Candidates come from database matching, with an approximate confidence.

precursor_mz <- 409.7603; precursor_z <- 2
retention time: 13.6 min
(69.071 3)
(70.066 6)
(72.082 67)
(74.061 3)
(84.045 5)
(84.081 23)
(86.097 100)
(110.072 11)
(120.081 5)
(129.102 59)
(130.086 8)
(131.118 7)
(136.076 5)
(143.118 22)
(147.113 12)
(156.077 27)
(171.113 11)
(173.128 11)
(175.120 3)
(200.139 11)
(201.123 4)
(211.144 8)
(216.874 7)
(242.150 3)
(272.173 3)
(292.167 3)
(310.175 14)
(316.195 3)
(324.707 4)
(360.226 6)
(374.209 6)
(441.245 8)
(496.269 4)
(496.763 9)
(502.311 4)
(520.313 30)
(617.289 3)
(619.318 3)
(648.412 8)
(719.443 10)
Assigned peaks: 147.113 = y1 +K | 310.175 = y2 +Y | 520.313 = y4 +PL | 648.412 = y5 +K | 324.707 = y5++ | 719.443 = y6 +A | 360.226 = y6++ | 171.113 = b2 +VA | 129.102 = y1-H2O | 130.086 = y1-NH3 | 292.167 = y2-H2O | 316.195 = y5-NH3++ | 143.118 = a2 | 200.139 = internal AK | 211.144 = internal PL | 374.209 = internal PLY | 70.066 = P immonium | 72.082 = V immonium | 84.081 = K-NH3 immonium | 86.097 = L/I immonium | 136.076 = Y immonium
Assignment: VAKPLYK [99%]
Mods: none | Molecular formula: C40H67N9O9 | Theoretical neutral mass: 817.5062 Da | Mass error: -0.2 ppm | From protein: ATP-dependent carboxylate-amine ligase/ ATP-grasp domain protein (QR46_2920, A0A132NSM3) | Position in protein: 321-327 | Organism: Giardia duodenalis | Observed mass: 817.506 Da

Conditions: Sample species: Giardia duodenalis assemblage B. The study tests how stable transfection with a plasmid expressing a foreign gene (E. coli glucuronidase A, GusA, with a puromycin resistance marker) changes the whole proteome of Giardia lamblia WBC6 trophozoites. Untransfected and GusA-transfected trophozoites were compared by label-free shotgun proteomics with three biological replicates each and three repeat injections. The sample: strain: WBC6; material: trophozoites; genotype: wild type (untransfected); medium: modified TYI-S-33. Proteolysis was carried out with trypsin. The peptide ions were fragmented by HCD; the mass spectrometer was Q Exactive HF.